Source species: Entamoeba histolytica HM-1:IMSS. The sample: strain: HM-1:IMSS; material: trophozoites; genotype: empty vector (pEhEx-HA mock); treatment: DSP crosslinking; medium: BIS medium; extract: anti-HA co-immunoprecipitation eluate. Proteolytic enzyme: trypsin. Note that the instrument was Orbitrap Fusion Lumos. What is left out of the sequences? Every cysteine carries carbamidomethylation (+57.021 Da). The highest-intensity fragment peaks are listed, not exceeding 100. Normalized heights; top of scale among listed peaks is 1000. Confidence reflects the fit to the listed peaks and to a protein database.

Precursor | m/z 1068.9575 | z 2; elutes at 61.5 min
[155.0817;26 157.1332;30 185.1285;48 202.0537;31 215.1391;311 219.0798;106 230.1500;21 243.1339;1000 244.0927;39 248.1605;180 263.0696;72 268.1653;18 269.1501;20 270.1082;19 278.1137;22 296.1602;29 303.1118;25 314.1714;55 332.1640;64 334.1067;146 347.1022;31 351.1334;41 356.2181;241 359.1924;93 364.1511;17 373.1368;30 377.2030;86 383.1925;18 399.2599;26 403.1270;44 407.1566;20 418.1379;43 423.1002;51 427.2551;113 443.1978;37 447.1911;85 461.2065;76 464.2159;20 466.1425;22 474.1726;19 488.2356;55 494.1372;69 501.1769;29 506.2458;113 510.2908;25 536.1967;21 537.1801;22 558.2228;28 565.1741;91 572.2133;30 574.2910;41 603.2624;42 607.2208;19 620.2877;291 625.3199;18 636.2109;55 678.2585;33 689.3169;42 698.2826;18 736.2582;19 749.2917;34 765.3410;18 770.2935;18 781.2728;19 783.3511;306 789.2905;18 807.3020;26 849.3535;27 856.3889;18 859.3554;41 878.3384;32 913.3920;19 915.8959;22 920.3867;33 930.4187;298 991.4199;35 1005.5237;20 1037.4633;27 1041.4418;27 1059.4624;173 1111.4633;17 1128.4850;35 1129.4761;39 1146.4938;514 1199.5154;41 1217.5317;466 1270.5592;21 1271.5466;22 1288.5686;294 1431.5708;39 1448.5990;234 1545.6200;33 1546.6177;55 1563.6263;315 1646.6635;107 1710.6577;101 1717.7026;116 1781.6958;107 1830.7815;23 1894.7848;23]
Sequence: IEIAM(+15.99)DCAASEFYNEETK (0.99)
Modified residues: oxidation on M5 | Elemental formula: C90H137N21O35S2 | Calculated mass: 2135.9027 Da | Mass error: -1.1 ppm | Source protein: Enolase 1 (ENO, P51555) | Protein's organism: Entamoeba histolytica | Precursor neutral mass: 2135.900 Da
Fragment annotation: internal IA-CO (157.1332) | internal IA (185.1285) | a2 (215.1391) | internal AM(+15.99) (219.0798) | y2-H2O (230.1500) | b2 (243.1339) | internal NE (244.0927) | y2 (248.1605) | internal M(+15.99)D (263.0696) | internal YN (278.1137) | internal EIA-H2O (296.1602) | internal CAA (303.1118) | internal EIA (314.1714) | internal IAM(+15.99) (332.1640) | internal AM(+15.99)D (334.1067) | internal DCA (347.1022) | b3 (356.2181) | y3-H2O (359.1924) | internal SEF (364.1511) | internal NEE (373.1368) | y3 (377.2030) | a4 (399.2599) | internal YNE (407.1566) | internal DCAA (418.1379) | internal M(+15.99)DC (423.1002) | b4 (427.2551) | internal IAM(+15.99)D (447.1911) | internal EIAM(+15.99) (461.2065) | y4-H2O (488.2356) | internal AM(+15.99)DC (494.1372) | y4 (506.2458) | b5-CH4SO (510.2908) | internal YNEE (536.1967) | b5 (574.2910) | y5-NH3 (603.2624) | y5 (620.2877) | b6-CH4SO (625.3199) | b6 (689.3169) | y6-H2O (765.3410) | y6 (783.3511) | b7 (849.3535) | b8-CH4SO (856.3889) | y7-NH3 (913.3920) | b8 (920.3867) | y7 (930.4187) | b9 (991.4199) | y8 (1059.4624) | y9-H2O (1128.4850) | y9-NH3 (1129.4761) | y9 (1146.4938) | y10-H2O (1199.5154) | y10 (1217.5317) | y11-H2O (1270.5592) | y11-NH3 (1271.5466) | y11 (1288.5686) | y12-NH3 (1431.5708) | y12 (1448.5990) | y13-H2O (1545.6200) | y13-H2O 13C (1546.6177) | y13 (1563.6263) | y14-CH4SO (1646.6635) | y14 (1710.6577) | y15-CH4SO (1717.7026) | y15 (1781.6958) | y16-CH4SO (1830.7815) | y16 (1894.7848)